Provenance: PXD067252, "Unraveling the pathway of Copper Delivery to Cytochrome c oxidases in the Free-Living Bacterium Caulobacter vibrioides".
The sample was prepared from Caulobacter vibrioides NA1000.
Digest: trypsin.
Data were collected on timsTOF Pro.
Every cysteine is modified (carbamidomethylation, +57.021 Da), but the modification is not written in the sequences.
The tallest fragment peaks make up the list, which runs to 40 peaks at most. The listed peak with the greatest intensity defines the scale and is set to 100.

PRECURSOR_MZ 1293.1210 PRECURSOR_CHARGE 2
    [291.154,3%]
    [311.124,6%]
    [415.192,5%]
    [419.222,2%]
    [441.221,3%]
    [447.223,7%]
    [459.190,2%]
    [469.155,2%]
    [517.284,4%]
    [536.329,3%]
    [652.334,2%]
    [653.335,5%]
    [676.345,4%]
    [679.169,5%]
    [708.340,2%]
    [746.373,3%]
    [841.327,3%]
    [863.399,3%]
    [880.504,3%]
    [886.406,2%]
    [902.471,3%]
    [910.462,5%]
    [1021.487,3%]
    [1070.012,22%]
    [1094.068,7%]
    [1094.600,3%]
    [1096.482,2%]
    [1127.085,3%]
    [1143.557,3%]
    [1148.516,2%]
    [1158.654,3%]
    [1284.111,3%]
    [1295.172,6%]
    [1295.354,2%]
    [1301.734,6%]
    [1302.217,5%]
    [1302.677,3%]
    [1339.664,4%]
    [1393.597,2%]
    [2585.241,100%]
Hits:
- IDAFPTTDEEDASLMALLGGYDLK (60%)
Neutral mass: 2584.227 Da
Marked peaks:
mz,ion
652.334,y6
1021.487,y19^2+
1070.012,y20^2+
1143.557,y21^2+
447.223,b4
746.373,b7
1284.111,prec-H2O^2+
2585.241,prec